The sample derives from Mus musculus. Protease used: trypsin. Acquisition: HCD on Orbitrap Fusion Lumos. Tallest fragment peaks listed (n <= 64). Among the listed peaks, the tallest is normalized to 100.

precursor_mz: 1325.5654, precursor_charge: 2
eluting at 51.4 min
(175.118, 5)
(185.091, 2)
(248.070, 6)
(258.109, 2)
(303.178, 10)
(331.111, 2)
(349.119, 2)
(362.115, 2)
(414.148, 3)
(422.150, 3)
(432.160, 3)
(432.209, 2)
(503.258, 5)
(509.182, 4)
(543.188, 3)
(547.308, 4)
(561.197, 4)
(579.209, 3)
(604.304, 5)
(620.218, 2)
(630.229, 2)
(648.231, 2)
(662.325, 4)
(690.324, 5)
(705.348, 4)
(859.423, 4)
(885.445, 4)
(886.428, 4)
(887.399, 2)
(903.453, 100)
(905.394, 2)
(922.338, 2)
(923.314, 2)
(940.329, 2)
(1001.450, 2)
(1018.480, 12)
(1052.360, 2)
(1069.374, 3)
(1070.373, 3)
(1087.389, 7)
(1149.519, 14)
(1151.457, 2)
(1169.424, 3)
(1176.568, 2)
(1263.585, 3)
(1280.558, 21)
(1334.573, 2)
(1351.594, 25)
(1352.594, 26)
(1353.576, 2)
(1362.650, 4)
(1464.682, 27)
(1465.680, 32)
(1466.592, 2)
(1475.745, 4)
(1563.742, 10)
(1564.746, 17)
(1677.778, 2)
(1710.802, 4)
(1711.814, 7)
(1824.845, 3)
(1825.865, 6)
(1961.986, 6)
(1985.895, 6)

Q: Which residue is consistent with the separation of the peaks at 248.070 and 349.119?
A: Observed difference: 101.049. Matching residue: threonine (T). Residue mass: 101.048.

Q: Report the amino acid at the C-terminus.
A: Residue: arginine (R).

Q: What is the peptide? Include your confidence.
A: SC[Carbamidomethyl]TTESC[Carbamidomethyl]NFVLAMMDPTTTAEQR, probability 0.99

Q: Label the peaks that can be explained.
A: [(903.453, "y8"), (1465.680, "y13 13C"), (1464.682, "y13"), (1352.594, "y12 13C"), (1351.594, "y12"), (1280.558, "y11"), (1564.746, "y14 13C"), (1149.519, "y10"), (1018.480, "y9"), (1563.742, "y14"), (303.178, "y2"), (1087.389, "b9"), (248.070, "b2"), (604.304, "y5"), (503.258, "y4"), (175.118, "y1"), (886.428, "y8-NH3"), (509.182, "int SC[Carbamidomethyl]NF"), (561.197, "b5-H2O"), (705.348, "y6"), (885.445, "y8-H2O"), (1710.802, "y15"), (432.160, "b4-H2O"), (1070.373, "b9-H2O 13C"), (1069.374, "b9-H2O"), (1824.845, "y16"), (1169.424, "b10-NH3"), (579.209, "b5"), (422.150, "int C[Carbamidomethyl]NF"), (258.109, "int EQ"), (648.231, "b6-H2O"), (362.115, "int SC[Carbamidomethyl]N"), (1001.450, "y9-NH3"), (349.119, "b3"), (1334.573, "y12-NH3"), (331.111, "b3-H2O")]

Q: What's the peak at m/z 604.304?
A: For m/z 604.304, the assignment is y5: the last 5 residues (TAEQR), charge 1+.

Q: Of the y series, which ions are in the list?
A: y1, y2, y4, y5, y6, y8, y9, y10, y11, y12, y13, y14, y15 and y16.